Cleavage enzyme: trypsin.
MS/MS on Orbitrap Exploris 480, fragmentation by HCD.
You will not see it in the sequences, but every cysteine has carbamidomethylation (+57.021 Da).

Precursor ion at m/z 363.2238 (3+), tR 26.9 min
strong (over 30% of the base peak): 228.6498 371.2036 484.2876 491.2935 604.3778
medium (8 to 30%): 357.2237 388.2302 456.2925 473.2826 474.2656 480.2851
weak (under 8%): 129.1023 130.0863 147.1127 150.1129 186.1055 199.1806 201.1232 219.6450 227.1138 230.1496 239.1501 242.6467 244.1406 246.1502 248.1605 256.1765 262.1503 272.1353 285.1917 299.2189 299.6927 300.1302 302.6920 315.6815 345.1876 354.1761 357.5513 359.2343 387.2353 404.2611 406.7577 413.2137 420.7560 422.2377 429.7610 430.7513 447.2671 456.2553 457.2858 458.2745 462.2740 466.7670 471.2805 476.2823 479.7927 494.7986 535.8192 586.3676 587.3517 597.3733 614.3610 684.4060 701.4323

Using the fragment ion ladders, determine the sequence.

The precursor m/z of 363.2238 at charge 3+ translates to a neutral mass of 1086.650 Da.

Reading the y ions from the C-terminus, with water plus a proton (19.018) as the start:
y1 147.1127: +128.0949 = K
y2 248.1605: +101.0478 = T
y3 404.2611: +156.1006 = R
y4 491.2935: +87.0324 = S
y5 604.3778: +113.0843 = L/I
Whole peptide (MH+) minus the last y ion: 483.28 = unidentified residues

b series, read from the N-terminus, beginning at a proton (1.007):
b2 256.1765: +255.1692 = perhaps R + V (order unknown)
b3 371.2036: +115.0271 = D
b4 484.2876: +113.0840 = L/I
b5 597.3733: +113.0857 = L/I
b6 684.4060: +87.0327 = S
Whole peptide (MH+, less water) minus the last b ion: 385.24 = unidentified residues

That gives <255.1692>DLLSRTK; these steps do not settle the rest. L = Leu or Ile.

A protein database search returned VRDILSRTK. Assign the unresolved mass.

255.1692 = VR (calculated 255.170)
The whole peptide comes to 1086.651 Da, against 1086.650 measured.

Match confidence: 99%
Identified fragments: y1-H2O 129.1023, y1-NH3 130.0863, y1 147.1127, b3++ 186.1055, int. LS 201.1232, y2-H2O 230.1496, b2-NH3 239.1501, b4++ 242.6467, int. SR 244.1406, y4++ 246.1502, y2 248.1605, b2 256.1765, int. RD 272.1353, y5++ 302.6920, int. SRT 345.1876, b3-NH3 354.1761, precursor-H2O+++ 357.2237, precursor-NH3+++ 357.5513, y6++ 359.2343, b3 371.2036, y3-NH3 387.2353, y3 404.2611, b7++ 420.7560, a4 456.2925, int. LSRT 458.2745, b8-H2O++ 462.2740, b8++ 471.2805, y4-H2O 473.2826, y4-NH3 474.2656, b4 484.2876, y4 491.2935, y8++ 494.7986, y5-H2O 586.3676, y5-NH3 587.3517, b5 597.3733, y5 604.3778, b6 684.4060